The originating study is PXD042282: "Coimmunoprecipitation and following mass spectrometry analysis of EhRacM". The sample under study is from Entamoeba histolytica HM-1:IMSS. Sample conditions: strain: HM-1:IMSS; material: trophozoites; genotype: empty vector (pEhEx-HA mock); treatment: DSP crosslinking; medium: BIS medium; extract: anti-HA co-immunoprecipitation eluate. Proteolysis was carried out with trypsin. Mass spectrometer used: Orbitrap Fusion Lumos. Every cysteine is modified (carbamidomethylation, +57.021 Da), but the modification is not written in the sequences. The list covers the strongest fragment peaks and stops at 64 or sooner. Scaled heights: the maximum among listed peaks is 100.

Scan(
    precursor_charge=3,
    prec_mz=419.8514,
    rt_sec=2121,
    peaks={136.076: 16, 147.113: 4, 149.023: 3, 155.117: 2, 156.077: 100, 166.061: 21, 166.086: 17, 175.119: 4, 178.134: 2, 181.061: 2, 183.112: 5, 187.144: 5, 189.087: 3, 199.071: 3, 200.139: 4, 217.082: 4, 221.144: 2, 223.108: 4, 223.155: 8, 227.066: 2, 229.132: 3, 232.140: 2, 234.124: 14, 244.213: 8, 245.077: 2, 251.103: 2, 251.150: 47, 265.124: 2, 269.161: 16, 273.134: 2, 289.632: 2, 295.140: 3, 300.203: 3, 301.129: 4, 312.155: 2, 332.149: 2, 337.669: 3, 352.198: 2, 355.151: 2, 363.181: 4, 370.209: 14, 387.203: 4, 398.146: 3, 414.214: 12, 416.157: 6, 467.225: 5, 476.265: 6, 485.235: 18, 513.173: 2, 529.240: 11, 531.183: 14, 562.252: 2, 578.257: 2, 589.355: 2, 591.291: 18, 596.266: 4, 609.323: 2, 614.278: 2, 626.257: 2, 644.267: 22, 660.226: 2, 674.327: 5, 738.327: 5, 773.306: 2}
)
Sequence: IHYDDEDTLH
Reliability: very strong
Elemental formula: C54H76N14O21
Cleavages seen: 8 of 9
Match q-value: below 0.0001
From protein: NADP-dependent isopropanol dehydrogenase (ADH1, P35630)
Precursor neutral mass: 1256.532 Da
Residues whose order the peaks leave open: I1-H2
Annotation:
136.076,Imm-Y
156.077,y1
189.087,int DT-28
199.071,int DT-18
217.082,int DT
223.155,a2
227.066,int DE-18
245.077,int DE
251.150,b2
265.124,b4^2+
269.161,y2
273.134,int HY-28
301.129,int HY
352.198,y3-18
370.209,y3
414.214,b3
416.157,int HYD
467.225,y4-18
485.235,y4
529.240,b4
531.183,int HYDD
596.266,y5-18
614.278,y5
626.257,b5-18
644.267,b5
773.306,b6
Probably co-isolated: VM(ox)DIMGR, 2+, precursor 419.20. Ions: y1 175.119, y2 232.140, y3 363.181, y4 476.265, y5 591.291, y6 738.327